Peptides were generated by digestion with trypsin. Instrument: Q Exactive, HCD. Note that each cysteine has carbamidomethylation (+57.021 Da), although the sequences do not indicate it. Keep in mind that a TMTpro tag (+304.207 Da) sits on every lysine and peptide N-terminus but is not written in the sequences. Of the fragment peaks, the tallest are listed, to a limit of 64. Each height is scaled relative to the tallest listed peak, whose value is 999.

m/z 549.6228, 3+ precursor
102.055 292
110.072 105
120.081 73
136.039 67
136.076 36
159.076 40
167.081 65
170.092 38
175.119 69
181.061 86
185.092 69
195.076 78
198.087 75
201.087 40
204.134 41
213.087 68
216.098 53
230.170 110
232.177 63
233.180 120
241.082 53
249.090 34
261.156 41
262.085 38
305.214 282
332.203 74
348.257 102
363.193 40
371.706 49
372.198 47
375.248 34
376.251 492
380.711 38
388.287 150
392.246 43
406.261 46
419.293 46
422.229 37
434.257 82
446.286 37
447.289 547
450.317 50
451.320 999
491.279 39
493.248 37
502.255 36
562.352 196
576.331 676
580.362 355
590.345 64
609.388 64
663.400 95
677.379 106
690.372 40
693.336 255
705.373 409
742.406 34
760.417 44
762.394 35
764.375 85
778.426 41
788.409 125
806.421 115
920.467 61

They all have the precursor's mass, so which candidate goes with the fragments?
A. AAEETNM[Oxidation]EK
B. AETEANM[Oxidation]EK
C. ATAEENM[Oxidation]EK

AAEETNM[Oxidation]EK (A). How many b and y ions does each candidate match? 8 for A, 5 for B and 6 for C.

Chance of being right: 0.99
Ion assignments: y1 +K at 451.320 | y2 +E at 580.362 | b1 +A at 376.251 | b2 +A at 447.289 | b3 +E at 576.331 | b4 +E at 705.373 | b5 +T at 806.421 | b6 +N at 920.467 | y2-H2O at 562.352 | y3-CH4SO at 663.400 | b5-H2O at 788.409 | a1 at 348.257 | a2 at 419.293 | a4 at 677.379 | a5 at 778.426 | internal-TN-H2O at 198.087 | internal-AE at 201.087 | internal-TN at 216.098 | internal-NM[Oxidation] at 262.085 | imm E at 102.055 | tag ion at 305.214